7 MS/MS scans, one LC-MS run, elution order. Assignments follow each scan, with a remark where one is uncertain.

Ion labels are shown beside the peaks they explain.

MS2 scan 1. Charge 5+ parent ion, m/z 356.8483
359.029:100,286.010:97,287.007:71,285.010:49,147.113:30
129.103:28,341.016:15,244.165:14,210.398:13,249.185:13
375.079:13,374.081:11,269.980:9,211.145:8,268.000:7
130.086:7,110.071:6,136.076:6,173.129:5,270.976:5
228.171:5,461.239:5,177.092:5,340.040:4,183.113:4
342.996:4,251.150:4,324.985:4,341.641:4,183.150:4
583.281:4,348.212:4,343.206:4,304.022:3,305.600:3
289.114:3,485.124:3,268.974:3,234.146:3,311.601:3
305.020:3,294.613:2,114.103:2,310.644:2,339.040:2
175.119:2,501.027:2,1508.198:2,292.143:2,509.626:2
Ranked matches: none found

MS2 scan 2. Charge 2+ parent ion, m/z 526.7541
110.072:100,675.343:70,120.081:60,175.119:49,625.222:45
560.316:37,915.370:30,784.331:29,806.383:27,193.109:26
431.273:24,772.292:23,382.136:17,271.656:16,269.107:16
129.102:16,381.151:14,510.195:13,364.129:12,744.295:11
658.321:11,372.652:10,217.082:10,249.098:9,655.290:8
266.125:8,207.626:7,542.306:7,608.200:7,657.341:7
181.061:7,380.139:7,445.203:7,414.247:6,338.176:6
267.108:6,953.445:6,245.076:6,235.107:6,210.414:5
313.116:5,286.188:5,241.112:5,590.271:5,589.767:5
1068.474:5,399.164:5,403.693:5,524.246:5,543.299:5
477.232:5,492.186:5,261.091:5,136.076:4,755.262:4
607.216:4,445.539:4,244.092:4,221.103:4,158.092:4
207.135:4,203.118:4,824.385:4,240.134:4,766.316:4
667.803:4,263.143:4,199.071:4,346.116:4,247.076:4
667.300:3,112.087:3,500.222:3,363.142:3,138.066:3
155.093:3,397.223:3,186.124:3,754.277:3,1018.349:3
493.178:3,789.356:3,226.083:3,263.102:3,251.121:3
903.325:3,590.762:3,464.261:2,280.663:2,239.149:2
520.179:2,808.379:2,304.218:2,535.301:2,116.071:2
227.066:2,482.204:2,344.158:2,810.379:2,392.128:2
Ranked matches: no peptide assigned
Some peaks fit a peptide that may have been co-isolated: DEHQDFMDEQKR/3 at m/z 526.56, with 175.119: y1; 245.076: b2; 382.136: b3; 431.273: y3; 510.195: b4; 560.316: y4; 625.222: b5; 675.343: y5; 772.292: b6; 806.383: y6; 903.325: b7; 953.445: y7; 1068.474: y8

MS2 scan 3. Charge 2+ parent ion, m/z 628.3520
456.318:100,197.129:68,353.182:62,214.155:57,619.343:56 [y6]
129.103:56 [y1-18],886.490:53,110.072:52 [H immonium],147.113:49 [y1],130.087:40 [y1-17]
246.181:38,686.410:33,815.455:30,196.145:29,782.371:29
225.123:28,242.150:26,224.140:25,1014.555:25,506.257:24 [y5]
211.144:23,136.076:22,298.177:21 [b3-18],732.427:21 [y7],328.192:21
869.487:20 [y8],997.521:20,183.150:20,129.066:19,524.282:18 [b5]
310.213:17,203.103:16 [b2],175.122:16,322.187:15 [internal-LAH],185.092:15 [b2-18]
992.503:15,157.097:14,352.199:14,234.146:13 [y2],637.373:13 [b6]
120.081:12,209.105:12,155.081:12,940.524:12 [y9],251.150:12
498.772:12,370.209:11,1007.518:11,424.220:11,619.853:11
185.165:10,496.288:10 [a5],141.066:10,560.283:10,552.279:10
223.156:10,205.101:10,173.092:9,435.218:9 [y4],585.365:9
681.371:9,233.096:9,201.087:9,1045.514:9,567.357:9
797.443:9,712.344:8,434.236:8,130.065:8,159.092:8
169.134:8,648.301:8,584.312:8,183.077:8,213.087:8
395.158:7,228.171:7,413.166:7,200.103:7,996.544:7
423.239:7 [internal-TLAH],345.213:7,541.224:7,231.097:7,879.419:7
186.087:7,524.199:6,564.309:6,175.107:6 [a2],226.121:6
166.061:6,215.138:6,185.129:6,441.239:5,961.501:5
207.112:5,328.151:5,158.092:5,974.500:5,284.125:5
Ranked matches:
- TTLAHIIASNSK (confidence 98%)
Further peaks fit a co-eluting peptide: QLQAETEPIVK/2 at m/z 628.35, with 242.150: b2; 246.181: y2; 370.209: b3; 456.318: y4; 585.365: y5; 686.410: y6; 815.455: y7; 886.490: y8; 1014.555: y9

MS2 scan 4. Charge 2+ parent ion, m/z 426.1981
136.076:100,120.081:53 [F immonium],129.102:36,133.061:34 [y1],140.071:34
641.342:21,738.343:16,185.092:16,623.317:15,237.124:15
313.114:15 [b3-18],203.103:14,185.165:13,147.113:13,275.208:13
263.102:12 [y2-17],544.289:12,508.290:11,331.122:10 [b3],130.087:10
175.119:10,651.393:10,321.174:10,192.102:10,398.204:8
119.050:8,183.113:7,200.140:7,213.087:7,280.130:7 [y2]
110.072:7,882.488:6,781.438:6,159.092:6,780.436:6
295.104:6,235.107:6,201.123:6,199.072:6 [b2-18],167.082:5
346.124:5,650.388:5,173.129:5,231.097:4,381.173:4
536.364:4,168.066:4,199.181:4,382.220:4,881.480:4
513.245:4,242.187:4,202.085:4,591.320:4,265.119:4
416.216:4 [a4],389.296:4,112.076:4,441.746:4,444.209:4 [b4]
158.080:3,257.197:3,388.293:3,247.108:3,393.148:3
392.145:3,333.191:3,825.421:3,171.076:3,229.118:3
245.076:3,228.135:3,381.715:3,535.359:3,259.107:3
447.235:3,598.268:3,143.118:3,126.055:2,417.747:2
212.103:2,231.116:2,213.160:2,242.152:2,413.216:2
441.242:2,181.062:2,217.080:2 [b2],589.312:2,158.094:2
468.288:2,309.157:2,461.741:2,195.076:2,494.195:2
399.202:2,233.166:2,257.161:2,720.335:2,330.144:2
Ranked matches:
- ESNIQFN (confidence 55%)

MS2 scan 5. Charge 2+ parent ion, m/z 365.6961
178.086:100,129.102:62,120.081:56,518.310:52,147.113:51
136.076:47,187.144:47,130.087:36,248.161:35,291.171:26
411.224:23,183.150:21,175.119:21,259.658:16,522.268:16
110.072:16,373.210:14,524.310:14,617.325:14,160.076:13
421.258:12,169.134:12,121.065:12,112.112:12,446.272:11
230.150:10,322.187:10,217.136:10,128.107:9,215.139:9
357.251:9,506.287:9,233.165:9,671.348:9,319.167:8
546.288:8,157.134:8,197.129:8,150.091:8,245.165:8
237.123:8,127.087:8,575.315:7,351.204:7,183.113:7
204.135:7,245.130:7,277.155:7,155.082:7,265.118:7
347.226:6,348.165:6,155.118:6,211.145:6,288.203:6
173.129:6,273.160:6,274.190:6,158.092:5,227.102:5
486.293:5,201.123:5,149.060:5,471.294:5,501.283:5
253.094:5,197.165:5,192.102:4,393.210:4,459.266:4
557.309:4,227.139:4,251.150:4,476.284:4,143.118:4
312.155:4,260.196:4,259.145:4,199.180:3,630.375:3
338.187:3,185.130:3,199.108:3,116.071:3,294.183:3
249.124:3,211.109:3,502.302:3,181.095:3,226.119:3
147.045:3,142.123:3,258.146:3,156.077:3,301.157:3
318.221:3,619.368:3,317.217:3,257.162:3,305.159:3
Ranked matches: unassigned

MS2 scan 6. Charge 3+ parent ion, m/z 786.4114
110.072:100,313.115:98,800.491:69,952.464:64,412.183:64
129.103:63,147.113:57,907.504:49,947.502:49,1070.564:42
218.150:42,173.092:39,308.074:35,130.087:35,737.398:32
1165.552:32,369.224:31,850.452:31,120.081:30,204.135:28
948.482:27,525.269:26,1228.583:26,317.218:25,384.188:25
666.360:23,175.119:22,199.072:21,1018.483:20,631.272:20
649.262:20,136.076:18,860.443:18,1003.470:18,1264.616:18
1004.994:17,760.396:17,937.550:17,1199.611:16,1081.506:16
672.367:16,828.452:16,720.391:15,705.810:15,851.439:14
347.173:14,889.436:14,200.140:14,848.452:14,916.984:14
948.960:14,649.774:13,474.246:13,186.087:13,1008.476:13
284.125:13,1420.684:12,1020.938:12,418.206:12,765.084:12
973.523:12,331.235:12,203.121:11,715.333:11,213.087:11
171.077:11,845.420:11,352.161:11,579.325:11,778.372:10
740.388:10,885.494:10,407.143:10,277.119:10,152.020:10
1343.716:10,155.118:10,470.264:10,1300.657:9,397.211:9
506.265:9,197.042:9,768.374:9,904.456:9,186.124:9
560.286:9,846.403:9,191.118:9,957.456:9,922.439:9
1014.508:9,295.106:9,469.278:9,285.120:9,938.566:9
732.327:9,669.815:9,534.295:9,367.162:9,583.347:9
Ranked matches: not identified
Some peaks fit a peptide that may have been co-isolated: ANSTEYGLASGVFTR/2 at m/z 786.89, with 175.119: y1; 186.087: b2; 579.325: y5; 666.360: y6; 737.398: y7; 907.504: y9; 1070.564: y10; 1199.611: y11; 1300.657: y12

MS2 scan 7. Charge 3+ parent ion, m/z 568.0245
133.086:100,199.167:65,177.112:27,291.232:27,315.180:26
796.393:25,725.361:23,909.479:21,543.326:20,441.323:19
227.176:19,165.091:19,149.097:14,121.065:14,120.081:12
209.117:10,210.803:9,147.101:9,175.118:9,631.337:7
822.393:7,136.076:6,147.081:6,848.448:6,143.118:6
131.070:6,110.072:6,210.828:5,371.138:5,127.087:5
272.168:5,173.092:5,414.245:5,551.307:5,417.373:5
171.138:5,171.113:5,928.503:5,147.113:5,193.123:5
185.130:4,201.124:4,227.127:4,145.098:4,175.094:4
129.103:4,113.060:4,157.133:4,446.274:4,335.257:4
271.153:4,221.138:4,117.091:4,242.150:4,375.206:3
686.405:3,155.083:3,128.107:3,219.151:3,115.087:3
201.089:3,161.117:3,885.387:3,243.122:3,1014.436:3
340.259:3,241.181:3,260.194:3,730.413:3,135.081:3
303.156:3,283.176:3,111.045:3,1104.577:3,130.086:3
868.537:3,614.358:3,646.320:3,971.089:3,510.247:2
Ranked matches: unidentified

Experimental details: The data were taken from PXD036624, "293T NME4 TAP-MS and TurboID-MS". Organism: Homo sapiens. Enzyme: trypsin. Fragmentation: HCD; instrument: Q Exactive HF.